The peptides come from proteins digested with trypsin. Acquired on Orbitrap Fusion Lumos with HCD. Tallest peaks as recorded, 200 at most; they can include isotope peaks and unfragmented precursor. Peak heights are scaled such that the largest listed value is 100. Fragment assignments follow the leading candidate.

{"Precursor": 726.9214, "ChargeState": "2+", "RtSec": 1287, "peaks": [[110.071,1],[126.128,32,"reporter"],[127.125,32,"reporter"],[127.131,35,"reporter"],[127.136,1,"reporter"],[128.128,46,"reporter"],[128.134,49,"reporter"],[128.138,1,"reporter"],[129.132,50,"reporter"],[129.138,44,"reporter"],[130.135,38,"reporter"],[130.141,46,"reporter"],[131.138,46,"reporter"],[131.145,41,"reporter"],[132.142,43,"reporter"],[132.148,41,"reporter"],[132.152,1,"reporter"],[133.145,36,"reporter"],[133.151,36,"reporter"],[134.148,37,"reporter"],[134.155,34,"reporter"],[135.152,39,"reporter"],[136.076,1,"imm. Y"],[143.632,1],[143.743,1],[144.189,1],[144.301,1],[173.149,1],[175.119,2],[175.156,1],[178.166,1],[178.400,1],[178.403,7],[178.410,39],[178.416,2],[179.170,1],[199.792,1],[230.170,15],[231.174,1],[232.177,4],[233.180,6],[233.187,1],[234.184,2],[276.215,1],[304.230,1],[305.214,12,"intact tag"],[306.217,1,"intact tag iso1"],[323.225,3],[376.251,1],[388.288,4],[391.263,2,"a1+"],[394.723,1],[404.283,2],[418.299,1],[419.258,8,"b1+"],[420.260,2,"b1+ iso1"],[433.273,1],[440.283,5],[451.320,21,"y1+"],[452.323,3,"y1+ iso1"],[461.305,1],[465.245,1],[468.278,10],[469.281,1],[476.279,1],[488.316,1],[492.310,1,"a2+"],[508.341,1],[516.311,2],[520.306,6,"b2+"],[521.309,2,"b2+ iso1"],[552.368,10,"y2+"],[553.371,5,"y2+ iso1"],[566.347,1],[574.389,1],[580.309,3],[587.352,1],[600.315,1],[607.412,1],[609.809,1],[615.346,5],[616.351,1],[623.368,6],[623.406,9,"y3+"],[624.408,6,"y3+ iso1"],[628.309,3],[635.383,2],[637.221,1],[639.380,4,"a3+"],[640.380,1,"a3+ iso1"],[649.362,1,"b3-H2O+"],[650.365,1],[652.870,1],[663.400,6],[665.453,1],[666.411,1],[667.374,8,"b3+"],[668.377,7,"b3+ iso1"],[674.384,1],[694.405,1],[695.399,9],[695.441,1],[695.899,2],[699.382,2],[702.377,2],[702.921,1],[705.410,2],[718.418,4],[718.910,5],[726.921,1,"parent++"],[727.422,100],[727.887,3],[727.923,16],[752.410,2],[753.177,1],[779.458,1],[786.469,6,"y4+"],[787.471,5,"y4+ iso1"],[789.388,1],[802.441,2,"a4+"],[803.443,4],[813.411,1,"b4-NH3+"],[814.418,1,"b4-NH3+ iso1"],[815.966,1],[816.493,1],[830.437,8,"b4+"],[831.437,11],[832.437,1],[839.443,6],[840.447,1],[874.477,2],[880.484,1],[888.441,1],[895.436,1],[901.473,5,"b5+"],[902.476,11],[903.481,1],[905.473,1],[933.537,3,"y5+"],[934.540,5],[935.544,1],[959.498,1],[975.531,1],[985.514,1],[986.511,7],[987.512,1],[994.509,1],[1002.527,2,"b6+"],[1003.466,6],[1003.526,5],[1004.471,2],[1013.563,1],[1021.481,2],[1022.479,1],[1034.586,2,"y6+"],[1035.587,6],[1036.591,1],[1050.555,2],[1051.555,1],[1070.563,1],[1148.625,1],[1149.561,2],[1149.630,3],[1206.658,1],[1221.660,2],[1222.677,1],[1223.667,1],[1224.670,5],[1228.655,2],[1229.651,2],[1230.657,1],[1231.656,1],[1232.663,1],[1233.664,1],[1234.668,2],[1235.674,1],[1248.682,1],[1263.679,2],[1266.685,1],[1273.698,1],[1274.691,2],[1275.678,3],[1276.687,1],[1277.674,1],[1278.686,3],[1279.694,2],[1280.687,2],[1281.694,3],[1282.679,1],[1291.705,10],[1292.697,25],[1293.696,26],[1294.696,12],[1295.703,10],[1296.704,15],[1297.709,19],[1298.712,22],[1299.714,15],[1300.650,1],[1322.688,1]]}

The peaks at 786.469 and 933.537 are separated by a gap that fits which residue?
The gap equals 147.068 and corresponds to phenylalanine (F), which has a residue mass of 147.068.

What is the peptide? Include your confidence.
{"(+304.21)-NTFYATK(+304.21)": 0.99}

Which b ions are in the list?
b1, b2, b3, b4, b5 and b6.